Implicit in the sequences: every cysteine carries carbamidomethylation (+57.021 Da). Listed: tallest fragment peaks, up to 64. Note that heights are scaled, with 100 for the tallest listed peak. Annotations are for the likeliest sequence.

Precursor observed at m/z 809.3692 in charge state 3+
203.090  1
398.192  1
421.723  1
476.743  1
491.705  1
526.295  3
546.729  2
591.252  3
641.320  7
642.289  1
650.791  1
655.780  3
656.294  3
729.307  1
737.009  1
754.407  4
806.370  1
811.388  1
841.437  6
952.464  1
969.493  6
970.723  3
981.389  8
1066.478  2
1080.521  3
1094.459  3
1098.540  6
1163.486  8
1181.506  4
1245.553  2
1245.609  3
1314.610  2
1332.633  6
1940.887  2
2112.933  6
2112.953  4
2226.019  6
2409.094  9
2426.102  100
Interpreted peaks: y4 (526.295), y6 (754.407), y7 (841.437), y8 (969.493), y9 (1098.540), y10 (1245.609), y11 (1332.633), y16 (1940.887), y18 (2112.953), y19 (2226.019), b9 (981.389), b10 (1094.459), b11 (1181.506), b11++ (591.252), b13++ (729.307), y8-NH3 (952.464), y8-NH3++ (476.743), y9-H2O (1080.521), y11-H2O (1314.610), b11-H2O (1163.486), b12-H2O++ (655.780), a10 (1066.478), p (2426.102)
Best match: AEIGDHDENISFEQSVEHLEK (65%) / AEIGDHDENISFEQSIDHLEK (25%)
The fragments do not clearly separate these candidates.

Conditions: The proteins had been digested by trypsin.